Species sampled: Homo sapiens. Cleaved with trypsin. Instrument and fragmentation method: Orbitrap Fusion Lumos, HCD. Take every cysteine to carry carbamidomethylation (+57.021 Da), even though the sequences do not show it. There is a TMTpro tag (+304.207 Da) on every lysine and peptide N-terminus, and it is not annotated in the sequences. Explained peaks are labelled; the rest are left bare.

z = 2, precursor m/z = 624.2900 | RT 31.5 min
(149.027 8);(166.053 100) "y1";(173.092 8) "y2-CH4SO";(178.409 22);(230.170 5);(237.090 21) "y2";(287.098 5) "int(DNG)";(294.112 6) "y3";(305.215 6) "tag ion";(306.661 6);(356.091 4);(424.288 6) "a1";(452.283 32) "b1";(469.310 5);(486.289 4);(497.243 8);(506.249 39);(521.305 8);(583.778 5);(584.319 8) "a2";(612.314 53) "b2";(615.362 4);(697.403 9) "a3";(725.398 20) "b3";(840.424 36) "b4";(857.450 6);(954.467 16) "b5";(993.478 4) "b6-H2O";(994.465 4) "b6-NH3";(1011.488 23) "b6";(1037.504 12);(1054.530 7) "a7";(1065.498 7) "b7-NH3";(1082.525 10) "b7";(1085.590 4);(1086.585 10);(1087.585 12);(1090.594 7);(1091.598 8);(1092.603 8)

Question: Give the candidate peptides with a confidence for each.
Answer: FCIDNGAM[Oxidation]
How sure: secure
Also possible: none

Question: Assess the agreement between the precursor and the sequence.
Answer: Compared with the calculated m/z (624.2896), the error amounts to +0.6 ppm.

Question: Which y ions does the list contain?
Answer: y1, y2 and y3.

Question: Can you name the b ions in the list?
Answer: b1, b2, b3, b4, b5, b6 and b7.